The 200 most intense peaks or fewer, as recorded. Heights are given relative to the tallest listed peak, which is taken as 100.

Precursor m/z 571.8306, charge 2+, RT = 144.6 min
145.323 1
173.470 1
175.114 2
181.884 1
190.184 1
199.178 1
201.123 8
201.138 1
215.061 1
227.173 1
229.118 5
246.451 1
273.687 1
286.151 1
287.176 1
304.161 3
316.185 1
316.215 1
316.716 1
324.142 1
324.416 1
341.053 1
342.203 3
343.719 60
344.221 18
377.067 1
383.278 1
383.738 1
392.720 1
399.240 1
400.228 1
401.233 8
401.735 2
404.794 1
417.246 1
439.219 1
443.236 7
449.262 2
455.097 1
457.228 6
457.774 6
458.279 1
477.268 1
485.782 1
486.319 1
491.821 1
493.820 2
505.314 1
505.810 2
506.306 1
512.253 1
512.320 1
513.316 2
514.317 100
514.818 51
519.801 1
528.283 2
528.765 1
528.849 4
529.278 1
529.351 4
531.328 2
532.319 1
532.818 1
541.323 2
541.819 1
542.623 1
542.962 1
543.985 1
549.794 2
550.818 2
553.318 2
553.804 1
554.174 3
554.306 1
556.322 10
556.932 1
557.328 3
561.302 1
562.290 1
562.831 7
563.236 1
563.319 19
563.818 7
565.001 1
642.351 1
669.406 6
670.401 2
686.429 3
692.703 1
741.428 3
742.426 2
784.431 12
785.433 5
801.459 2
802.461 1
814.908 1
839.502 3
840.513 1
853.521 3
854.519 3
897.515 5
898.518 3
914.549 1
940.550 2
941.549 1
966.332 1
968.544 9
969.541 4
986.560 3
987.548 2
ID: DLLDILRER - 0.99
Chemical formula: C49H87N15O16; Mass error: +1.0 ppm; Backbone bonds with an ion: 7 of 8; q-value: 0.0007; Protein: CASP8 and FADD-like apoptosis regulator (CFLAR, O15519); Taxon: Homo sapiens; Order not shown by the fragments: L6-R7
Labelled peaks: 304.161 y_2 +ER; 287.176 y_4++ +LR; 686.429 y_5 +I; 343.719 y_5++; 801.459 y_6 +D; 401.233 y_6++; 914.549 y_7 +L; 457.774 y_7++; 514.317 y_8++ +L; 229.118 b_2 +DL; 342.203 b_3 +L; 457.228 b_4 +D; 839.502 b_7 +ILR; 968.544 b_8 +E; 286.151 y_2-H2O; 443.236 y_3-NH3; 556.322 y_4-NH3; 669.406 y_5-NH3; 784.431 y_6-NH3; 392.720 y_6-NH3++; 897.515 y_7-NH3; 449.262 y_7-NH3++; 505.314 y_8-H2O++; 505.810 y_8-NH3++; 439.219 b_4-H2O; 201.123 a_2; 940.550 a_8; 562.831 precursor-H2O++; 563.319 precursor-NH3++; 227.173 LL internal; 383.278 ILR internal; 512.320 ILRE internal; 344.221 y_5++ 13C; 401.735 y_6++ 13C; 458.279 y_7++ 13C; 514.818 y_8++ 13C; 557.328 y_4-NH3 13C; 563.818 precursor-NH3++ 13C; 785.433 y_6-NH3 13C; 802.461 y_6 13C; 898.518 y_7-NH3 13C; 941.549 a_8 13C; 969.541 b_8 13C

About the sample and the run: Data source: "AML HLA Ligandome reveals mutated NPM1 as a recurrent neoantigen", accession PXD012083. The analysed material came from Homo sapiens. Recorded for this sample: material: peripheral blood mononuclear cells; clinical group: acute myeloid leukemia; extract: HLA-bound peptides (immunoprecipitation). Enzyme field: none; sample not digested. Note that fragmentation was by CID.